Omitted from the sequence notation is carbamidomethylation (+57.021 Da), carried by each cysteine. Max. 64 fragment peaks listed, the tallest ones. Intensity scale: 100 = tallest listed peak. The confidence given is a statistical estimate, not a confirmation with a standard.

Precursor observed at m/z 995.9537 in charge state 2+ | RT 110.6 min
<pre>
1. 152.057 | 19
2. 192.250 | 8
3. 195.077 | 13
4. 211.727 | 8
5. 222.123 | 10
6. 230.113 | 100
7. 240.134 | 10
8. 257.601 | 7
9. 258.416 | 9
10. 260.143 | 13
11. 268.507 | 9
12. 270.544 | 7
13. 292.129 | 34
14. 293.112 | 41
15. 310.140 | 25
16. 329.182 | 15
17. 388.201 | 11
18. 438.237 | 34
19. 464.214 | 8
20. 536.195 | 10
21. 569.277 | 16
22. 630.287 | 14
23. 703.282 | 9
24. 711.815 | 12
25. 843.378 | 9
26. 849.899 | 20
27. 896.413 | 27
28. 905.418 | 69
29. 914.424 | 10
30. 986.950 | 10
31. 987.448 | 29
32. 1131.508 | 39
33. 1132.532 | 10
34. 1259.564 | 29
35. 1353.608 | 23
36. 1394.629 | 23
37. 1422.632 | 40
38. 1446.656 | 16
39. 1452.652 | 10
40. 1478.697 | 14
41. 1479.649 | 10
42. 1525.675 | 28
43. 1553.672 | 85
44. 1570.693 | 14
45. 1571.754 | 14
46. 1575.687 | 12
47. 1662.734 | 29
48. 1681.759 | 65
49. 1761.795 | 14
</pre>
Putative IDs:
- TQVSEWERDQYMKQY [probable, 95%]
Modifications: none; Cleavages seen: 10 of 14
Ion assignments: 310.140 y2, 438.237 y3, 569.277 y4, 1446.656 y10, 1575.687 y11, 1662.734 y12, 1761.795 y13, 230.113 b2, 329.182 b3, 1131.508 b9, 1259.564 b10, 630.287 b10++, 1422.632 b11, 711.815 b11++, 1553.672 b12, 1681.759 b13, 905.418 b14++, 292.129 y2-H2O, 293.112 y2-NH3, 843.378 y6-NH3, 896.413 b14-H2O++, 1394.629 a11, 1525.675 a12, 986.950 parent-H2O++, 987.448 parent-NH3++, 260.143 internal MK, 388.201 internal MKQ

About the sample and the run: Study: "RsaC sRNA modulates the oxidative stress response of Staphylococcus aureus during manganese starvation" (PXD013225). The origin of the sample is Staphylococcus aureus. The enzyme used for digestion was trypsin.